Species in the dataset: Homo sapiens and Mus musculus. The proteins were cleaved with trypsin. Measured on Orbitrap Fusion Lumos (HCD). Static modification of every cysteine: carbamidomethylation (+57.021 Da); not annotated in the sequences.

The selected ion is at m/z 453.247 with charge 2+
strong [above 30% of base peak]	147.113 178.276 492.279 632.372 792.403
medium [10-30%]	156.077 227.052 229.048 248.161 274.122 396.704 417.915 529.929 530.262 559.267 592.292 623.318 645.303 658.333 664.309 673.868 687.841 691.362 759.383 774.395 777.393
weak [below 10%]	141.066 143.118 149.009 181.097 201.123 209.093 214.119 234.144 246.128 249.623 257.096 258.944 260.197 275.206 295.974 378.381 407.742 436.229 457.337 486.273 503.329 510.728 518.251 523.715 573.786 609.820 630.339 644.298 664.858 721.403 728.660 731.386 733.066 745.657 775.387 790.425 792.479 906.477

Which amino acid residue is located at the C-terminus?
The residue is lysine (K).

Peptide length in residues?
7 amino acid residues.

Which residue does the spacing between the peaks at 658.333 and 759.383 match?
Observed difference: 101.050. Matching residue: threonine (T). Residue mass: 101.048.

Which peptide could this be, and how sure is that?
LCERVTK
How sure: 99%

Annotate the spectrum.
792.403 → y6
632.372 → y5
147.113 → y1
759.383 → b6
396.704 → y6++
559.267 → b4
774.395 → y6-H2O
248.161 → y2
658.333 → b5
274.122 → b2
731.386 → a6
630.339 → a5
503.329 → y4
246.128 → a2

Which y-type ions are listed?
y1, y2, y4, y5 and y6.

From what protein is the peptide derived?
Eukaryotic translation initiation factor 3 subunit A (EIF3A, Q14152, Homo sapiens), residues 403 to 409 (not unique: other genes encoding it, 1).

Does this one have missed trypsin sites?
Missed cleavages: 1; C-terminal to R4.

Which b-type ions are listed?
b2, b4, b5 and b6.